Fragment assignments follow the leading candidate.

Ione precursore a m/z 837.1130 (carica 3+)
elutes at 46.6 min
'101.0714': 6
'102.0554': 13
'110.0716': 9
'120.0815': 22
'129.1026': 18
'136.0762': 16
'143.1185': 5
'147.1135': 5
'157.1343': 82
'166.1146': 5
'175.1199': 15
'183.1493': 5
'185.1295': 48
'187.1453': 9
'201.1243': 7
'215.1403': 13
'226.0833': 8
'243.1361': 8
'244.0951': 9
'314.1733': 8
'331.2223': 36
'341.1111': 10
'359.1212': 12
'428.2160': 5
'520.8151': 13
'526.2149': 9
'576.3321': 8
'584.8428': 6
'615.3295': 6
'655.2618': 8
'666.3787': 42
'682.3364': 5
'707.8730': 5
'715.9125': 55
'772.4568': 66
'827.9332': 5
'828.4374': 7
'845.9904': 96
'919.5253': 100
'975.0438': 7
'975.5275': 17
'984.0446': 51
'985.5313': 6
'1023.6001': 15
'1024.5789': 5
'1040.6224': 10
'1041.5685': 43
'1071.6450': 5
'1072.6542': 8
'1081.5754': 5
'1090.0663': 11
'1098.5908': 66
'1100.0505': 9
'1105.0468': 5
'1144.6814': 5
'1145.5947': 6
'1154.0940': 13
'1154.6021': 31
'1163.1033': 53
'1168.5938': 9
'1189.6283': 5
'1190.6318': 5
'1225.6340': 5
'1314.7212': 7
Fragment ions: 175.1199 [y1+]; 331.2223 [y2+]; 166.1146 [y2++]; 1040.6224 [y9+]; 520.8151 [y9++]; 584.8428 [y10++]; 666.3787 [y11++]; 715.9125 [y12++]; 772.4568 [y13++]; 845.9904 [y14++]; 919.5253 [y15++]; 984.0446 [y16++]; 1041.5685 [y17++]; 1098.5908 [y18++]; 1163.1033 [y19++]; 185.1295 [b2+]; 314.1733 [b3+]; 428.2160 [b4+]; 1023.6001 [y9-NH3+]; 576.3321 [y10-NH3++]; 1314.7212 [y11-NH3+]; 975.0438 [y16-H2O++]; 975.5275 [y16-NH3++]; 1090.0663 [y18-NH3++]; 1154.0940 [y19-H2O++]; 526.2149 [b5-NH3+]; 655.2618 [b6-NH3+]; 157.1343 [a2+]; 215.1403 [internal LE-CO]; 226.0833 [internal EN-H2O]; 243.1361 [internal LE]; 244.0951 [internal EN]; 341.1111 [internal END-H2O]; 359.1212 [internal END]; 101.0714 [Imm-Q]; 102.0554 [Imm-E]; 120.0815 [Imm-F]; 136.0762 [Imm-Y]; 1154.6021 [y19-H2O++ isotope]
Match: ALENDEFFLVYQPIVSVVDRR
Estimated probability: 99%
Precursor error: +6.3 ppm | Explained intensity: 86% | Cleavages seen: 13 of 20 | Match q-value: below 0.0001 | Protein: Sensory box/GGDEF domain/EAL domain protein (DVU_3064, Q726P2) | Position in protein: 332-352 | Observed mass: 2508.317 Da

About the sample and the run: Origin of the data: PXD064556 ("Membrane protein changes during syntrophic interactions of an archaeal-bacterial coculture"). Species in the dataset: Nitratidesulfovibrio vulgaris str. Hildenborough and Methanococcus maripaludis S2. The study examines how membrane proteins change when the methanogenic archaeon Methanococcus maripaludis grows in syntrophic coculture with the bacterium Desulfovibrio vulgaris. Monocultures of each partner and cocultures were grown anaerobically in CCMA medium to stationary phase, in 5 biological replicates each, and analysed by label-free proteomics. Sample details: material: whole cells; medium: CCMA medium, anaerobic, 37 °C; time: stationary phase. Proteolysis: trypsin. Instrument: Orbitrap Exploris 480 (fragmentation by HCD).